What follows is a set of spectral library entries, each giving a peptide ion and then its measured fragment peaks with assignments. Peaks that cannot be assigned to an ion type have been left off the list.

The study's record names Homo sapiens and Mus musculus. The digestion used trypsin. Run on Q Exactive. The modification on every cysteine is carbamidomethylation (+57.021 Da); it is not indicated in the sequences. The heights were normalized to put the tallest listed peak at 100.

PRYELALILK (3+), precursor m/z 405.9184
129.101; 28 y1-H2O
130.085; 18 y1-NH3
136.074; 19 Imm-Y
147.112; 38 y1
157.132; 15 internal-LA-CO
185.127; 12 internal-LA
199.179; 23 internal-LI-CO
227.175; 21 internal-LI
237.133; 4 b2-NH3
242.185; 7 y2-H2O
254.159; 32 b2
260.195; 51 y2
273.636; 23 b4++
298.211; 21 internal-LAL
373.279; 18 y3
417.221; 7 b3
486.365; 25 y4
518.272; 28 a4
546.263; 100 b4
557.399; 20 y5
659.353; 33 b5
702.390; 12 a6
730.384; 32 b6
843.467; 13 b7
Chance of being right: 0.99

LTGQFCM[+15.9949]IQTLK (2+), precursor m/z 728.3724
101.071; 53 Imm-Q
120.081; 72 Imm-F
129.102; 97 y1-H2O
130.087; 33 y1-NH3
147.113; 75 y1
159.076; 16 internal-TG
186.088; 25 internal-GQ
187.145; 68 a2
197.130; 19 b2-H2O
215.140; 100 b2
254.149; 22 b3-H2O
287.136; 25 internal-TGQ
361.245; 50 y3
602.389; 28 y5
909.450; 67 y7
1056.522; 51 y8
Chance of being right: 0.99

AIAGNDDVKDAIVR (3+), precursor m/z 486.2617
157.133; 100 a2
175.119; 36 y1
185.128; 26 b2
243.109; 3 internal-AGN
274.186; 5 y2
345.102; 5 internal-NDD
387.270; 3 y3
458.312; 15 y4
515.781; 6 y9++
573.335; 21 y5
601.311; 19 y11++
627.824; 3 y12-H2O++
628.322; 5 y12-NH3++
636.829; 50 y12++
701.428; 18 y6
800.493; 12 y7
915.523; 8 y8
Chance of being right: 0.99